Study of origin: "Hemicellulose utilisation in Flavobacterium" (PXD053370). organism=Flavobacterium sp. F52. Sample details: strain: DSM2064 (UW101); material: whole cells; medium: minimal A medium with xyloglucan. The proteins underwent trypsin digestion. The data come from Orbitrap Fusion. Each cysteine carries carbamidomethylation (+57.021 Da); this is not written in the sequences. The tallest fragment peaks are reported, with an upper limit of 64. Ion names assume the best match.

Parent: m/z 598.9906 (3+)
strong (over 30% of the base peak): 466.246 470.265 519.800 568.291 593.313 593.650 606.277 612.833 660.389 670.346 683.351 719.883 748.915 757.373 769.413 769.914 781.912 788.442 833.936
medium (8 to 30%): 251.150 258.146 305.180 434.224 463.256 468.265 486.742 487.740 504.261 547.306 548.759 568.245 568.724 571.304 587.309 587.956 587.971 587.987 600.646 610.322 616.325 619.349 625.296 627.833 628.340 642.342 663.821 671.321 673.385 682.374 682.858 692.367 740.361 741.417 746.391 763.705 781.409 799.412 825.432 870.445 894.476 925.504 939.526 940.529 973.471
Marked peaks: 305.18 (y3 +ASK); 434.22 (y4 +E); 547.31 (y5 +I); 660.39 (y6 +I); 788.44 (y7 +Q); 925.50 (y8 +H); 463.26 (y8(2+)); 519.80 (y9(2+) +I); 612.83 (y11(2+) +AD); 670.35 (y12(2+) +D); 719.88 (y13(2+) +V); 769.41 (y14(2+) +V); 833.94 (y15(2+) +E); 258.15 (b2 +KE); 571.30 (b5 +VVD); 642.34 (b6 +A); 757.37 (b7 +D); 870.45 (b8 +I); 504.26 (b9(2+) +H); 568.29 (b10(2+) +Q); 781.41 (b14(2+)); 825.43 (y15-NH3(2+)); 616.33 (b11-NH3(2+)); 593.31 (parent-NH3(3+)); 251.15 (IH internal); 593.65 (parent-NH3(3+) 13C); 769.91 (y14(2+) 13C)
Plausible peptides:
- KEVVDADIHQIIEASK (prob. 0.99)
Modifications: none | Elemental formula: C78H131N21O27 | Calculated monoisotopic mass: 1793.9523 Da | Intensity explained: 61% | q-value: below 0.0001 | Order not shown by the fragments: S15-K16